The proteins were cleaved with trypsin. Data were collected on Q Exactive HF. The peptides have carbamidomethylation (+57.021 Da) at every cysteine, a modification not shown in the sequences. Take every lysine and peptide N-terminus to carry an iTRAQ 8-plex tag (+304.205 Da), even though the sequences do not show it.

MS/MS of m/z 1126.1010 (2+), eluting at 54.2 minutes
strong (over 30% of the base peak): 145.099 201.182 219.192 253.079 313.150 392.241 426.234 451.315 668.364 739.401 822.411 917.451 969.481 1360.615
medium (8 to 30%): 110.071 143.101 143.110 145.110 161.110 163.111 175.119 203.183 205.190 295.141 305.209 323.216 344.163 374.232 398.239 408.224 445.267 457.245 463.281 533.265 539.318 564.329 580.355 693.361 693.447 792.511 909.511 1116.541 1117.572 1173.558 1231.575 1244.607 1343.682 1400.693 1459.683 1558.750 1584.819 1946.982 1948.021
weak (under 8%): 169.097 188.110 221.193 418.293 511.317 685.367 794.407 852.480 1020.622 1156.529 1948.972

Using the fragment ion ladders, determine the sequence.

Charge 2+ and m/z 1126.1010 put the neutral mass of the precursor at 2250.187 Da.

y series (read from the C-terminus; start 19.018, water plus a proton):
y1 451.315: +432.297 = K(+304.21)
y2 580.355: +129.040 = E
y3 693.447: +113.092 = L/I
y4 792.511: +99.064 = V
y6 1020.622: +228.111 = maybe D + L/I, or E + V, or M + P; order not shown
What remains between the final y ion and the whole peptide (MH+)? 1230.57 = a gap, not read here

b series, read from the N-terminus, starting from a proton (1.007):
b1 392.241: +391.234 = S with the terminal +304.21
b2 463.281: +71.040 = A
b3 564.329: +101.048 = T
b4 693.361: +129.032 = E
b5 822.411: +129.050 = E
b6 969.481: +147.070 = F
b7 1116.541: +147.060 = F
b8 1231.575: +115.034 = D
b9 1360.615: +129.040 = E
b10 1459.683: +99.068 = V
b11 1558.750: +99.067 = V
Taking water and the last b ion from MH+ leaves 674.43 = a gap, not read here

We match the spectrum to SATEEFFDEVVLEK, calculated mass 2250.188 Da. The masses do not tell L from I, so that choice is not read from the ladders.

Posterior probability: 99%
Peak assignments:
451.315 y1
580.355 y2
693.447 y3
792.511 y4
1020.622 y6
392.241 b1
463.281 b2
564.329 b3
693.361 b4
822.411 b5
969.481 b6
1116.541 b7
1231.575 b8
1360.615 b9
1459.683 b10
1558.750 b11
445.267 b2-H2O
1117.572 prec-NH3^2
305.209 whole tag